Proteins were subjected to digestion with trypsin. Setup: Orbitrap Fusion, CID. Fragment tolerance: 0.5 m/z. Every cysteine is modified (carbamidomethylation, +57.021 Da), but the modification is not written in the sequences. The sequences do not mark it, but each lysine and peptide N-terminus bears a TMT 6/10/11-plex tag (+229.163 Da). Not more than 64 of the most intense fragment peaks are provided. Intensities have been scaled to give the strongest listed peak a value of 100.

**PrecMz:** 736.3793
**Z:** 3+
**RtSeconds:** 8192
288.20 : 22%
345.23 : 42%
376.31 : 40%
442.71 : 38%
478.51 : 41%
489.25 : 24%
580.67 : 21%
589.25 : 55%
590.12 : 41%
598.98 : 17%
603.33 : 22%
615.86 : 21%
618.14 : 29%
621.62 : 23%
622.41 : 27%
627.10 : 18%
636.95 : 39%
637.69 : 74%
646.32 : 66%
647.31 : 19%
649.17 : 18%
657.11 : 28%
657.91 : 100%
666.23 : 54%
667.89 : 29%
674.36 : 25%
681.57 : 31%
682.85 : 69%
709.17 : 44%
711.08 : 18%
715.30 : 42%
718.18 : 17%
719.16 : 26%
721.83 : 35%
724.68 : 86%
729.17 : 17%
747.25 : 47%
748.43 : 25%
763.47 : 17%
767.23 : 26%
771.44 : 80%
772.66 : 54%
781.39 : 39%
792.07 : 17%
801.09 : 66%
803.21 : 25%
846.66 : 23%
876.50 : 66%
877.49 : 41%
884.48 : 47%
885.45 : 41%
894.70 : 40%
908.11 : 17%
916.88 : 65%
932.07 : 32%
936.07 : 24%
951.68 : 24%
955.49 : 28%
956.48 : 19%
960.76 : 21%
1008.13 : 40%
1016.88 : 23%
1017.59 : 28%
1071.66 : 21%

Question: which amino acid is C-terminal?
Arginine (R)

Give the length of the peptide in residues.
19 residues in total.

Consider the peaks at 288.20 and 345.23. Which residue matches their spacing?
The spacing of 57.03 matches glycine (G), whose residue mass is 57.02.

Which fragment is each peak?
288.20 (y2) | 345.23 (y3) | 589.25 (y5) | 627.10 (y12^2+) | 646.32 (y6) | 647.31 (y6 isotope) | 719.16 (y14^2+) | 747.25 (y7) | 748.43 (y7 isotope) | 771.44 (b5) | 781.39 (b13^2+) | 801.09 (b14-H2O^2+) | 884.48 (b6) | 932.07 (b16^2+) | 951.68 (b17-H2O^2+) | 955.49 (b7) | 956.48 (b7 isotope) | 960.76 (b17^2+) | 1008.13 (b18-H2O^2+) | 1016.88 (b18^2+)

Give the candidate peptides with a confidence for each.
1. EIEGLLADDGAM(ox)TGPFGLR [0.99]

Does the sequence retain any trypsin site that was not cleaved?
No missed cleavages.